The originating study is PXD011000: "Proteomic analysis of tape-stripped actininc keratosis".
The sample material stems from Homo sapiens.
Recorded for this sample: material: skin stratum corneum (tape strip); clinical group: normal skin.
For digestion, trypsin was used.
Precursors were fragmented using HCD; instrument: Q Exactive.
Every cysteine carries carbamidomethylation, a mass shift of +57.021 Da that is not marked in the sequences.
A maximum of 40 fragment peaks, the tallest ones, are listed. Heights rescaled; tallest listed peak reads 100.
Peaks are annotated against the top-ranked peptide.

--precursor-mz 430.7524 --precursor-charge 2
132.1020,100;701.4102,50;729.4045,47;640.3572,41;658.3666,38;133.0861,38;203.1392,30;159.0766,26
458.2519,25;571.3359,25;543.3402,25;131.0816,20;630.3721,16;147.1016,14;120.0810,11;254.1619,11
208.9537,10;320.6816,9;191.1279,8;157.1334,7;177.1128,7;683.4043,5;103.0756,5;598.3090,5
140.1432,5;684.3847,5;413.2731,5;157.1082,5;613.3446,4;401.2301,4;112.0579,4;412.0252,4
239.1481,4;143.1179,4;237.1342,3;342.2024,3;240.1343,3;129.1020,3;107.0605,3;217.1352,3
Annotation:
132.1020 y(1)+
203.1392 y(2)+
254.1619 b(2)+
401.2301 b(3)+
458.2519 b(4)+
571.3359 b(5)+
658.3666 b(6)+
729.4045 b(7)+
237.1342 b(2)-NH3+
640.3572 b(6)-H2O+
320.6816 b(6)-H2O++
543.3402 a(5)+
630.3721 a(6)+
701.4102 a(7)+
131.0816 int(SA-CO)
159.0766 int(SA)
120.0810 imm. F
Top candidate: RPFGISAL (confidence 0.99)
PTMs: none
Precursor error: -1.6 ppm
Share of listed intensity explained: 76%
Backbone bonds with an ion: 6 of 7
Neutral mass: 859.490 Da
Order not fixed by the main ion series: R1-P2